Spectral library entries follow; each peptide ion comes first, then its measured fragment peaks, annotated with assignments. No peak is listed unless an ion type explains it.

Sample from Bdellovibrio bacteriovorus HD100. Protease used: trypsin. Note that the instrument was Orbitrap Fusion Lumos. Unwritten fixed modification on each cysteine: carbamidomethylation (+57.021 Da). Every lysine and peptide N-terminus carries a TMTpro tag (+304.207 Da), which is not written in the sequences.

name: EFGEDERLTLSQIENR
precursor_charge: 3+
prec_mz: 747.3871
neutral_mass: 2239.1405
peakList:
- [272.134, 81, "y2-NH3"]
- [286.151, 20, "int ER"]
- [289.161, 323, "y2"]
- [305.214, 59, "tag ion"]
- [334.141, 17, "int FGE"]
- [401.178, 30, "y3-NH3"]
- [418.203, 41, "y3"]
- [434.256, 152, "b1"]
- [531.288, 40, "y4"]
- [581.322, 34, "b2"]
- [584.283, 57, "b7^2+"]
- [615.351, 117, "y10^2+"]
- [670.864, 83, "y11-H2O^2+"]
- [671.366, 130, "y11-H2O^2+ M+1"]
- [679.872, 999, "y11^2+"]
- [737.384, 76, "y12^2+"]
- [767.387, 84, "b4"]
- [855.436, 70, "b12^2+"]
- [855.936, 129, "b12^2+ M+1"]
- [859.455, 101, "y7"]
- [882.415, 373, "b5"]
- [903.947, 91, "y15^2+"]
- [904.452, 144, "y15^2+ M+1"]
- [960.507, 120, "y8"]
- [976.495, 70, "b14^2+"]
- [1150.532, 47, "b7-NH3"]
- [1263.612, 20, "b8-NH3"]
- [1341.716, 19, "y11-NH3"]
Estimated probability: 99%

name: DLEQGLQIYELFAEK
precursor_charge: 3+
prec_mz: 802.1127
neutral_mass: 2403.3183
peakList:
- [242.149, 113, "int LQ"]
- [406.195, 227, "int IYE"]
- [420.240, 91, "b1"]
- [451.320, 580, "y1"]
- [533.323, 209, "b2"]
- [580.359, 507, "y2"]
- [651.397, 561, "y3"]
- [662.367, 280, "b3"]
- [790.424, 242, "b4"]
- [798.466, 479, "y4"]
- [847.446, 999, "b5"]
- [960.527, 467, "b6"]
- [1088.585, 493, "b7"]
- [1201.673, 155, "b8"]
- [1203.659, 117, "y7"]
Estimated probability: 99%

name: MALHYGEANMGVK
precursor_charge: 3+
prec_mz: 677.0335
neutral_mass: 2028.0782
peakList:
- [110.071, 452, "imm. H"]
- [221.092, 17, "int YG"]
- [246.091, 16, "int NM"]
- [258.108, 18, "int GEA"]
- [273.134, 20, "int HY-CO"]
- [301.128, 32, "int HY"]
- [305.214, 62, "tag ion"]
- [350.133, 38, "int YGE"]
- [379.221, 546, "b4^2+"]
- [421.172, 27, "int YGEA"]
- [436.255, 118, "b1"]
- [451.320, 451, "y1"]
- [460.752, 90, "b5^2+"]
- [489.263, 199, "b6^2+"]
- [507.292, 400, "b2"]
- [550.388, 127, "y2"]
- [553.784, 321, "b7^2+"]
- [589.304, 189, "b8^2+"]
- [592.383, 82, "a3"]
- [607.410, 441, "y3"]
- [620.376, 999, "b3"]
- [646.324, 230, "b9^2+"]
- [711.845, 32, "b10^2+"]
- [729.441, 89, "a4"]
- [738.450, 168, "y4"]
- [740.358, 30, "b11^2+"]
- [740.856, 41, "b11^2+ M+1"]
- [757.434, 202, "b4"]
- [835.466, 25, "y5-NH3"]
- [852.492, 107, "y5"]
- [892.507, 13, "a5"]
- [920.494, 28, "b5"]
- [923.532, 77, "y6"]
- [1035.549, 12, "y7-NH3"]
- [1052.574, 19, "y7"]
- [1078.572, 13, "a7"]
- [1091.588, 10, "y8-H2O"]
- [1092.570, 16, "y8-NH3"]
- [1106.568, 19, "b7"]
- [1109.593, 72, "y8"]
- [1255.638, 10, "y9-NH3"]
- [1272.660, 25, "y9"]
- [1273.660, 35, "y9 M+1"]
- [1291.644, 17, "b9"]
Estimated probability: 99%

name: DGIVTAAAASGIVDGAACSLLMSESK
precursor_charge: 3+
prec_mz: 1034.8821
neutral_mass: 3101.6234
peakList:
- [451.319, 999, "y1"]
- [538.350, 370, "y2"]
- [590.342, 252, "b3"]
- [667.387, 222, "y3"]
- [689.413, 190, "b4"]
- [754.424, 605, "y4"]
- [790.460, 142, "b5"]
- [861.500, 188, "b6"]
- [885.466, 297, "y5"]
- [932.530, 348, "b7"]
- [1003.569, 305, "b8"]
- [1074.610, 223, "b9"]
- [1358.694, 150, "y9"]
Estimated probability: 99%

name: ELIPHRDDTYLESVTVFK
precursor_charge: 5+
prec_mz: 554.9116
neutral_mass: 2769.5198
peakList:
- [120.080, 441, "imm. F"]
- [136.076, 113, "imm. Y"]
- [451.319, 999, "y1"]
- [547.342, 132, "b2"]
- [553.296, 149, "b11^3+"]
- [596.316, 167, "b12^3+"]
- [598.388, 629, "y2"]
- [640.850, 146, "b8^2+"]
- [691.373, 244, "b9^2+"]
- [772.902, 518, "b10^2+"]
- [829.444, 210, "b11^2+"]
- [852.446, 591, "y12-NH3^2+"]
- [893.967, 310, "b12^2+"]
- [928.478, 176, "b13-H2O^2+"]
- [937.482, 133, "b13^2+"]
Estimated probability: 99%